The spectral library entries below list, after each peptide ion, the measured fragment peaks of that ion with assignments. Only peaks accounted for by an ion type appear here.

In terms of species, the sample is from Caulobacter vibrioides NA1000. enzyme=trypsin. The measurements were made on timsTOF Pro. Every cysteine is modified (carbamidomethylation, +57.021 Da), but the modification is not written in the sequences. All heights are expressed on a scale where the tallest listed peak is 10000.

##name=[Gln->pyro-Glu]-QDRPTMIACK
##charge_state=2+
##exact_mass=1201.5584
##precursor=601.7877
#ProductMz	norm. int.	label
289.131	132	y2-H2O
307.143	622	y2
378.181	423	y3
383.167	206	b3
491.262	148	y4
581.270	267	b5
684.312	302	a6
712.306	621	b6
797.396	448	a7
820.409	124	y7
825.390	800	b7
868.436	343	a8
896.428	973	b8
976.509	281	y8
1028.464	170	a9
1056.465	364	b9
1202.568	10000	prec
Confidence: 99%

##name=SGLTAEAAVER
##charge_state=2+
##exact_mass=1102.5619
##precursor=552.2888
#ProductMz	norm. int.	label
230.147	291	a3
258.149	324	b3
272.125	256	int. AEA
304.161	449	y2
341.180	677	b4-H2O
359.191	335	b4
386.206	272	y3-NH3
412.219	830	b5-H2O
414.708	248	y8-H2O 2+
430.225	1141	b5
474.264	1963	y4
528.284	362	y5-NH3
541.259	316	b6-H2O
545.306	7710	y5
559.271	947	b6
674.345	9263	y6
745.385	10000	y7
828.419	961	y8-H2O
846.431	7100	y8
Confidence: 99%